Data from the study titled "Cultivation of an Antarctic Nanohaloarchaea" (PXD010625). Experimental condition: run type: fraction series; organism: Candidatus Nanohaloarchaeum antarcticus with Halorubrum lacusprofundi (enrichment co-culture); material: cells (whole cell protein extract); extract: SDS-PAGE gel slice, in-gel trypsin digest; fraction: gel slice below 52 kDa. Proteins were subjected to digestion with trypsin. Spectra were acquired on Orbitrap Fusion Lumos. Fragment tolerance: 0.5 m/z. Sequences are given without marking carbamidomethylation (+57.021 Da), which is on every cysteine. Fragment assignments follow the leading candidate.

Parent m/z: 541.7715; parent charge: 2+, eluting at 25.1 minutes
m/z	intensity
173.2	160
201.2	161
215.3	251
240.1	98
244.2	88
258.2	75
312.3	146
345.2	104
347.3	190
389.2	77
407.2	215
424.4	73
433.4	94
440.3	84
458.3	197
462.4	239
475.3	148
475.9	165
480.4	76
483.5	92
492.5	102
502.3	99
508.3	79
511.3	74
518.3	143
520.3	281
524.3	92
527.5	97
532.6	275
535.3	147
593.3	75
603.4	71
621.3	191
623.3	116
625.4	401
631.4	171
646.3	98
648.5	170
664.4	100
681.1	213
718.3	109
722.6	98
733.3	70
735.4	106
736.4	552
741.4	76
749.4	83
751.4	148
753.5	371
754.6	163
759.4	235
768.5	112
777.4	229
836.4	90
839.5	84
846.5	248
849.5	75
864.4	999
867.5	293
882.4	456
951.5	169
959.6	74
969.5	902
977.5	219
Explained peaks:
y3	347.3
y4	462.4
y5	625.4
y6	753.5
y7	882.4
y8	969.5
b2	201.2
b4	458.3
b5	621.3
b6	736.4
b7	864.4
b8	977.5
y6-H2O	735.4
y8-H2O	951.5
b3-H2O	312.3
b4-H2O	440.3
b5-H2O	603.4
b6-H2O	718.3
b7-H2O	846.5
b8-H2O	959.6
a2	173.2
a5	593.3
a7	836.4
y6 isotope	754.6
Match: LSEQYDKIS
How sure: 0.99
Molecular formula: C47H75N11O18
Matched intensity: 55%
Cleavages seen: 8 of 8
Stretches of unproven order: none